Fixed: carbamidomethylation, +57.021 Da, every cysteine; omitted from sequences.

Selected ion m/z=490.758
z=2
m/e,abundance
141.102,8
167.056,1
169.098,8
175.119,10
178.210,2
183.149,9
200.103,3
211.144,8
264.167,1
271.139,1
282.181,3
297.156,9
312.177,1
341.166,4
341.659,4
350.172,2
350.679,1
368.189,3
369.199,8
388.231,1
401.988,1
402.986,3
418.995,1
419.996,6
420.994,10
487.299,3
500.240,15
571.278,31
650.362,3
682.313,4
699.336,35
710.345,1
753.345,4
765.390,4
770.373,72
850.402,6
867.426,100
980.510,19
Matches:
#1 LPAQAMGHR (confidence 99%)
Formula: C41H69N15O11S | Monoisotopic mass: 979.5022 Da | Matched intensity: 89% | Cleavages seen: 8 of 8 | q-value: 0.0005 | Neutral mass: 979.501 Da | Peptide ends: one end was not made by the enzyme
Explained peaks: 141.102 -> internal-PA-CO; 169.098 -> internal-PA; 175.119 -> y1; 183.149 -> a2; 200.103 -> internal-AQ; 211.144 -> b2; 264.167 -> b3-H2O; 271.139 -> internal-AQA; 282.181 -> b3; 297.156 -> internal-PAQ; 312.177 -> y2; 341.659 -> y6-NH3^2; 350.172 -> y6^2; 369.199 -> y3; 500.240 -> y4; 571.278 -> y5; 682.313 -> y6-NH3; 699.336 -> y6; 753.345 -> y7-NH3; 770.373 -> y7; 850.402 -> y8-NH3; 867.426 -> y8; 980.510 -> precursor

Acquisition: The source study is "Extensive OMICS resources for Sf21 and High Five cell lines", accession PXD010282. Organisms in this study: Spodoptera frugiperda and Trichoplusia ni. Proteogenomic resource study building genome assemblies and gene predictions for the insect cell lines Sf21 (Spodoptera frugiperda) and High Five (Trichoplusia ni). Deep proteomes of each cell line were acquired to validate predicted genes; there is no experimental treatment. Conditions of this sample: strain: High Five; material: cells; extract: tryptic peptides, high pH reversed-phase prefractionated; method: MaxQuant Andromeda peak list, HCD FTMS. Enzyme used for proteolysis: trypsin. Note that fragments of known charge are reported as if singly charged.